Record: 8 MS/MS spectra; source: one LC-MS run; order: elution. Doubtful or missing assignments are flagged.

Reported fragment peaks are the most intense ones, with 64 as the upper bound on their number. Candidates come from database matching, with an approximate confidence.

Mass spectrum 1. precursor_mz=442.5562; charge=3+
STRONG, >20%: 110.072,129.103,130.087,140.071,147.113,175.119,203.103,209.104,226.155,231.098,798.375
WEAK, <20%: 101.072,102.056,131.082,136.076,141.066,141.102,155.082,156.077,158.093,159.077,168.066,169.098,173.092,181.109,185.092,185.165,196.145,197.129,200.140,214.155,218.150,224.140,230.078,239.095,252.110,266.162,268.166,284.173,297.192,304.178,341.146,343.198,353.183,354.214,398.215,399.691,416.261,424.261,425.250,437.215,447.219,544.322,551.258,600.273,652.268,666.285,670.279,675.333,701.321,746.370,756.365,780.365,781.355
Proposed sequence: TEAPKPTSDNHK picked at isotope +1
Confidence: almost certain
Calculated monoisotopic mass: 1323.6419 Da | Bonds covered: 7 of 11 | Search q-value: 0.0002 | Observed mass: 1324.647 Da (M+1 peak) | Residues whose order the peaks leave open: T1-E2, A3-K5, S8-D9
Peak labels:
  129.103 y1-H2O
  110.072 imm. H
  203.103 a2
  798.375 y7
  147.113 y1
  231.098 b2
  130.087 y1-NH3
  781.355 y7-NH3
  102.056 imm. E
  780.365 y7-H2O
  652.268 int(PTSDNH)
  398.215 y3
  600.273 y5
  284.173 y2
  297.192 int(APK)
  701.321 y6
  266.162 y2-H2O
  399.691 y7(2+)

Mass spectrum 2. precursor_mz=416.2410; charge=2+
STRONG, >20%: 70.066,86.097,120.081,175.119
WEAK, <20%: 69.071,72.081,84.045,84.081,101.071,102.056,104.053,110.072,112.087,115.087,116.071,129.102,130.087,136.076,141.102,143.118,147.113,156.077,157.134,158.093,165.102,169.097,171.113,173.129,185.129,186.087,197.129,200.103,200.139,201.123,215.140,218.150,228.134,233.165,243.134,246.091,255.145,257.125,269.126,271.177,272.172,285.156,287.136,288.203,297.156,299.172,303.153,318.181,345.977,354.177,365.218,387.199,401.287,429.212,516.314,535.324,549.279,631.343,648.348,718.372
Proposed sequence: PAQGLFAK
Confidence: more likely than not
Observed mass: 830.467 Da
Peak labels:
  86.097 imm. L/I
  70.066 imm. P
  120.081 imm. F
  141.102 a2
  129.102 y1-H2O
  84.081 imm. K-NH3
  147.113 y1
  130.087 y1-NH3
  101.071 imm. Q
  218.150 y2
  169.097 b2
  365.218 y3
  143.118 int(GL-CO)
  84.045 imm. Q-NH3
  171.113 int(GL)
  158.093 int(QG-CO)
  257.125 int(AQG)
  299.172 int(QGL)
  318.181 int(GLF)
  200.139 y2-H2O
  297.156 b3
  201.123 y2-NH3
  535.324 y5
  200.103 int(AQ)
  354.177 b4
  186.087 int(QG)

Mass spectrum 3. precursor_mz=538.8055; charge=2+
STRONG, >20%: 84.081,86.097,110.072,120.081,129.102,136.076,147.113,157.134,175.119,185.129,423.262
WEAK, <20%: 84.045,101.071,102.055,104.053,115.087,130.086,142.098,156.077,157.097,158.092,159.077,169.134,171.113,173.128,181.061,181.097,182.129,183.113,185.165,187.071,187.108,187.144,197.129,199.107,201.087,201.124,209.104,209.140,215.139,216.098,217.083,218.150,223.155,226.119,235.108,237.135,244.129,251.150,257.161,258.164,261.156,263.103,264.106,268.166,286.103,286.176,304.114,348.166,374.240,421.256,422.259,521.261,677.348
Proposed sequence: ALTLSSELNK picked at isotope +1
Confidence: almost certain
Calculated monoisotopic mass: 1074.5921 Da | Bonds covered: 6 of 9 | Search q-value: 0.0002 | Observed mass: 1075.596 Da (M+1 peak) | Residues whose order the peaks leave open: A1-L2, S5-E7
Peak labels:
  86.097 imm. L/I
  157.134 a2
  129.102 y1-H2O
  84.081 imm. K-NH3
  147.113 y1
  185.129 b2
  84.045 imm. E-H2O
  261.156 y2
  130.086 y1-NH3
  677.348 y6
  102.055 imm. E
  268.166 b3-H2O
  304.114 int(SSE)
  286.103 int(SSE-H2O)
  374.240 y3
  244.129 y2-NH3
  286.176 b3

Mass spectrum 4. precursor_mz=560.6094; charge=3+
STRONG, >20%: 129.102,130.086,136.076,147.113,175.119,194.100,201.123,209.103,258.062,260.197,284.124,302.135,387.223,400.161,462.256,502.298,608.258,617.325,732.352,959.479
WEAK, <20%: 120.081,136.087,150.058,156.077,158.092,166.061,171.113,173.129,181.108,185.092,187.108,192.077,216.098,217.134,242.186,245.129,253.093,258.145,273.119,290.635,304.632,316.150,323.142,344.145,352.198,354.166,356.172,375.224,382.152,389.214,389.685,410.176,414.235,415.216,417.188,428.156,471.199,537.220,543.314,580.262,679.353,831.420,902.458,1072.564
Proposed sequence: AHFDHIGAVDDIVDR
Confidence: almost certain
Calculated monoisotopic mass: 1678.8063 Da | Bonds covered: 12 of 14 | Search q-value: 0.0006 | Observed mass: 1678.806 Da | Residues whose order the peaks leave open: A1-H2, V13-D14
Peak labels:
  175.119 y1
  209.103 b2
  959.479 y9
  502.298 y4
  608.258 b5
  617.325 y5
  732.352 y6
  400.161 int(HFD)
  389.685 b7(2+)
  580.262 a5
  181.108 a2
  471.199 b4
  389.214 y3
  120.081 imm. F
  831.420 y7
  304.632 b5(2+)
  537.220 int(HFDH)
  273.119 y2-NH3
  902.458 y8
  356.172 b3
  158.092 y1-NH3
  1072.564 y10
  344.145 int(DDI)

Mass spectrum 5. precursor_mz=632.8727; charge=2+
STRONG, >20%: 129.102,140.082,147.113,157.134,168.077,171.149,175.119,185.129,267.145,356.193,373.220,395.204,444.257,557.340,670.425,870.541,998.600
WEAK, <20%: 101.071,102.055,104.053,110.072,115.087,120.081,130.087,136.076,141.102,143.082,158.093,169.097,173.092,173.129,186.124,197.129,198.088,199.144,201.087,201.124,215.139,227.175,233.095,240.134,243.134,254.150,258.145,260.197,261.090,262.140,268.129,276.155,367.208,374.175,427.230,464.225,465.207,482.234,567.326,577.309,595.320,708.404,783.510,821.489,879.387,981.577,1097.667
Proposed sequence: no confident match
Observed mass: 1263.731 Da

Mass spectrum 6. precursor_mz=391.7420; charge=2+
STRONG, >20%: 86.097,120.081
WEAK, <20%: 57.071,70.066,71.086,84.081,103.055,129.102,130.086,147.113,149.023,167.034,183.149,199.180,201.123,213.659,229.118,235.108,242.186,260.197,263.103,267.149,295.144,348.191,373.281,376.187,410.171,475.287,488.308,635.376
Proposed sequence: PPISVAAK
Confidence: about even
Observed mass: 781.469 Da
Peak labels:
  86.097 imm. L/I
  147.113 y1
  70.066 imm. P
  129.102 y1-H2O
  130.086 y1-NH3
  84.081 imm. K-NH3
  201.123 y2-NH3
  475.287 y5

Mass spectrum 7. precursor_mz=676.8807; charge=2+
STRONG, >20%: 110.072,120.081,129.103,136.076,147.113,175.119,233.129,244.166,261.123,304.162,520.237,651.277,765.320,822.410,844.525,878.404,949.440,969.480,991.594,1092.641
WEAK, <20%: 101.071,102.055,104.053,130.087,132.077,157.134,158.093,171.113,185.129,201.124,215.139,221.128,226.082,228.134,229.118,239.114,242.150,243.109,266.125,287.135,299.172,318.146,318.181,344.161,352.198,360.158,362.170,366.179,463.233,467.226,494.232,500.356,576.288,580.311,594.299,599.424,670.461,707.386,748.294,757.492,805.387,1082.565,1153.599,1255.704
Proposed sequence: PYTFSSAVLVIR
Confidence: almost certain
Calculated monoisotopic mass: 1351.7500 Da | Bonds covered: 9 of 11 | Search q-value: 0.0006 | Observed mass: 1351.747 Da | Residues whose order the peaks leave open: L9-I11
Peak labels:
  120.081 imm. F
  233.129 a2
  175.119 y1
  136.076 imm. Y
  1092.641 y10
  844.525 y8
  261.123 b2
  991.594 y9
  757.492 y7
  362.170 b3
  344.161 b3-H2O
  1255.704 y11
  670.461 y6
  158.093 y1-NH3
  599.424 y5
  171.113 int(AV)
  500.356 y4

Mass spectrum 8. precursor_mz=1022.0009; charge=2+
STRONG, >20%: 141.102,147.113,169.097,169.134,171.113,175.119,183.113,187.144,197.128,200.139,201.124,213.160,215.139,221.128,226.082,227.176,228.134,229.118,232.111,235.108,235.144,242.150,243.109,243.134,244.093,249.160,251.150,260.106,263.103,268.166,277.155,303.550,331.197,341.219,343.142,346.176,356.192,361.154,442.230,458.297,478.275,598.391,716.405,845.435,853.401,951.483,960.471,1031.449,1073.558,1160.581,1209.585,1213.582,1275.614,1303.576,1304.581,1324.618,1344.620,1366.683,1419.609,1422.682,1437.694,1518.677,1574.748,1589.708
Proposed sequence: NILIAVDGSHEAEWAFN[Deamidated]R
Confidence: more likely than not
Observed mass: 2041.987 Da
Peak labels:
  228.134 b2
  200.139 a2
  175.119 y1
  341.219 b3
  1589.708 y14
  1304.581 y11
  1419.609 y12
  1518.677 y13

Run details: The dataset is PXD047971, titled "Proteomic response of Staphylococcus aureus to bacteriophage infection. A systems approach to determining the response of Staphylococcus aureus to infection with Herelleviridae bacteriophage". Taxon: Staphylococcus aureus. Cells were lysed with lysostaphin and deoxycholate, reduced with TCEP, alkylated with chloroacetamide, precipitated with chloroform-methanol, digested with trypsin and desalted on C18. Analysis was by nanoLC reversed-phase C18 on a Q Exactive HF-X with nano-ESI. Recorded for this sample: strain: SA191REV (sequence type 239); material: cells; medium: LB. Proteolysis was carried out with trypsin.